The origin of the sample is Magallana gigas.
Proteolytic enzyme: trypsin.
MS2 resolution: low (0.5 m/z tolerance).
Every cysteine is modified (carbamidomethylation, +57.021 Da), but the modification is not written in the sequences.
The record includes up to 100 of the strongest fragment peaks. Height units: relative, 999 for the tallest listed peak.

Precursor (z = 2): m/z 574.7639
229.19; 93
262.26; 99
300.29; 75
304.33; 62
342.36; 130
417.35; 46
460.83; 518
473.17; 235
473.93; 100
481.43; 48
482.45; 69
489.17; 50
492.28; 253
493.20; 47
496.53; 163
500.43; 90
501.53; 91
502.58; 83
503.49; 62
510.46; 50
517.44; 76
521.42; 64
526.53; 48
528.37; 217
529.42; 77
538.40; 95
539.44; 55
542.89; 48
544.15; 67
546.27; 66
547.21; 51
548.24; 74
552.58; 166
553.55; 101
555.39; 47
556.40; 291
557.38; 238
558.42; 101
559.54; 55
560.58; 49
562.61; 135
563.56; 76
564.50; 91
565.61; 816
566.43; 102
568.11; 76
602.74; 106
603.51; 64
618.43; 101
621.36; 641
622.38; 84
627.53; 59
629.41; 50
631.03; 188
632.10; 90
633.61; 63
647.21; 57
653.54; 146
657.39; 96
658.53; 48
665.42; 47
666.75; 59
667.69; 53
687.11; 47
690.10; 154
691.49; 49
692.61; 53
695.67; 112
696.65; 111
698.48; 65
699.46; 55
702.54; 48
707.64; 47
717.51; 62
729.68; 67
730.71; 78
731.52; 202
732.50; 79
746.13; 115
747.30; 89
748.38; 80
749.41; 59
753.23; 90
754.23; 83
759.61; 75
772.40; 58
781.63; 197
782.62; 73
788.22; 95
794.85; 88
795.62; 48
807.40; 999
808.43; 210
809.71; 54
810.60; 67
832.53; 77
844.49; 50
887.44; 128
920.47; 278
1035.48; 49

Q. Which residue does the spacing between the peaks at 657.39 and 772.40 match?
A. The peaks are 115.01 apart, matching aspartate (D) with residue mass 115.03.

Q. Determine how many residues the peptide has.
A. 9 residues long.

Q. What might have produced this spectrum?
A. LDIWEDDSR
Certainty: 99%

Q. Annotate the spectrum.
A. 807.40 is y6 | 565.61 is precursor-H2O²⁺ | 621.36 is y5 | 460.83 is y7²⁺ | 920.47 is y7 | 492.28 is y4 | 528.37 is b4 | 808.43 is y6+i | 342.36 is b3 | 887.44 is b7 | 262.26 is y2 | 657.39 is b5 | 229.19 is b2 | 622.38 is y5+i | 529.42 is b4+i | 772.40 is b6 | 629.41 is a5 | 1035.48 is y8 | 658.53 is b5+i | 493.20 is y4+i

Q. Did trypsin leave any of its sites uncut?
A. No site was missed.

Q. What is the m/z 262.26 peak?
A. At m/z 262.26: y2, corresponding to the last 2 residues (SR), charge 1+.